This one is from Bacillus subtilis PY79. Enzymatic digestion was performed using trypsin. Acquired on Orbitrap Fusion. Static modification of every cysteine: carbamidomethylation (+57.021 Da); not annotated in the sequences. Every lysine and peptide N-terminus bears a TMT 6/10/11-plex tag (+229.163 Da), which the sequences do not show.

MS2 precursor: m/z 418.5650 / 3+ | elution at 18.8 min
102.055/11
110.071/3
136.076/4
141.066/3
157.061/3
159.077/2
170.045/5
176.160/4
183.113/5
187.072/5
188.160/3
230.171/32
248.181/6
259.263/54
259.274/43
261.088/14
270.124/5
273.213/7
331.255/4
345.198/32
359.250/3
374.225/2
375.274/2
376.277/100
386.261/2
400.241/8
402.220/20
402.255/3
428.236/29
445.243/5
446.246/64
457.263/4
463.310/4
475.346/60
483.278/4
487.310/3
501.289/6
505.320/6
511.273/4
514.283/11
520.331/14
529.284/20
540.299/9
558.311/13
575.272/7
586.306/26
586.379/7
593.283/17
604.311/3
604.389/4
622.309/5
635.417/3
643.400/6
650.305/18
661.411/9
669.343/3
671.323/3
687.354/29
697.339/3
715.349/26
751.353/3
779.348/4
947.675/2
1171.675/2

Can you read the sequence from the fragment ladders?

The precursor sits at m/z 418.5650 with charge 3+, so the neutral mass is 1252.673 Da.

Series: y; read from: C-terminus; start: water plus a proton (19.018):
y1 376.277: +357.259 = K(+229.16)
y2 475.346: +99.069 = V
y3 604.389: +129.043 = E
y4 661.411: +57.022 = G
How far from the last y ion to MH+? 592.27 = a gap, not read here

The b ladder begins at 1.007 (a proton) and is read from the N-terminus:
b1 345.198: +344.191 = D with the terminal +229.16
b2 446.246: +101.048 = T
b3 593.283: +147.037 = M(+15.99)
b4 650.305: +57.022 = G
b5 779.348: +129.043 = E
Final b -> MH+ less water: 456.32 = a gap consistent with K(+229.16) + V

This spectrum was matched to DTM(+15.99)GEVK, which has a computed mass of 1252.674 Da.

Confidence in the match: very high
What each peak is: 102.055 -> E immonium; 159.077 -> internal GE-CO; 187.072 -> internal GE; 230.171 -> intact tag; 345.198 -> b1; 359.250 -> y1-NH3; 376.277 -> y1; 428.236 -> b2-H2O; 446.246 -> b2; 475.346 -> y2; 529.284 -> b3-CH4SO; 575.272 -> b3-H2O; 586.306 -> b4-CH4SO; 586.379 -> y3-H2O; 593.283 -> b3; 604.389 -> y3; 622.309 -> a4; 643.400 -> y4-H2O; 650.305 -> b4; 661.411 -> y4; 715.349 -> b5-CH4SO; 751.353 -> a5; 779.348 -> b5